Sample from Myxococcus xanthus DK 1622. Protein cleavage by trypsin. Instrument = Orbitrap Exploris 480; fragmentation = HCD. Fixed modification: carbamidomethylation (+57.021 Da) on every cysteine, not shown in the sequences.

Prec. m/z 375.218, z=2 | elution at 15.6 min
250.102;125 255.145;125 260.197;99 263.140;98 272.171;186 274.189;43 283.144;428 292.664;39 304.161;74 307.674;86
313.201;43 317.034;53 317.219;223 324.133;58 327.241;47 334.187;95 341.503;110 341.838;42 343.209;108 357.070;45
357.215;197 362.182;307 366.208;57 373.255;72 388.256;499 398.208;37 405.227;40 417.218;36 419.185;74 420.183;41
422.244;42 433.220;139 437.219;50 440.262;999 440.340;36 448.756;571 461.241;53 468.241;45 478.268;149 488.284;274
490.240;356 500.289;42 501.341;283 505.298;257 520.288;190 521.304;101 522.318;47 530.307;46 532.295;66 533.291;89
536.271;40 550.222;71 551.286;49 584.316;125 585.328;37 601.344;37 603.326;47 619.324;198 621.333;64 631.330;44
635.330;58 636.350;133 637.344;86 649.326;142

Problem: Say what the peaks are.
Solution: y2 (260.197); y3 (317.219); a3 (334.187); b3 (362.182); y4 (388.256); a4 (405.227); b4 (433.220); b5 (490.240); y5 (501.341); b6 (603.326)

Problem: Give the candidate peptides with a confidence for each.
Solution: (pyro)-QHIAGLK (prob. 95%)

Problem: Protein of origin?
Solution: Iron-containing redox enzyme family protein (MXAN_5957, Q1CZS9), residues 14 to 20.

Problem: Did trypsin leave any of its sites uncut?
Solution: None present.

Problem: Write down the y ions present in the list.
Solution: y2, y3, y4 and y5.

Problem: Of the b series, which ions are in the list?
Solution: b3, b4, b5 and b6.